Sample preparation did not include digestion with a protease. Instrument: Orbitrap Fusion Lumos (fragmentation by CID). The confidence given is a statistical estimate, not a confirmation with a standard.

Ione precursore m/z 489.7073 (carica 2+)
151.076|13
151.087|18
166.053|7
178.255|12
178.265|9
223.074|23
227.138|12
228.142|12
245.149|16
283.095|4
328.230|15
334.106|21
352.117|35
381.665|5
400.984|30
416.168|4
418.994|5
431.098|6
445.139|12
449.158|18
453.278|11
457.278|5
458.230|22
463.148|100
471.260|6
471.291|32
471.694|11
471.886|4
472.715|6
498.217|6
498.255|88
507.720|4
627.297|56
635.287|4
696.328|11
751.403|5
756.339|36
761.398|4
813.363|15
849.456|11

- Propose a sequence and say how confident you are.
  APTDIEEGM[Oxidation] (prob. 95%)

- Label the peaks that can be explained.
  y4-18 (463.148), b5 (498.255), b6 (627.297), b7 (756.339), y3 (352.117), y2 (223.074), y3-18 (334.106), b2-18 (151.087), b8 (813.363), y1 (166.053)

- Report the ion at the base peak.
  m/z 463.148 is labelled y4-18, which refers to the last 4 residues (EEGM), charge 1+ after loss of water.

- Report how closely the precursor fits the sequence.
  The theoretical value, m/z 489.7079, yields a relative error of -1.2 ppm.

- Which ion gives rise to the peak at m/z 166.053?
  The ion at m/z 166.053 is y1, corresponding to the last residue (M), charge 1+.

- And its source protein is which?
  26S proteasome regulatory subunit 7 (PSMC2, P35998), residues 130 to 138.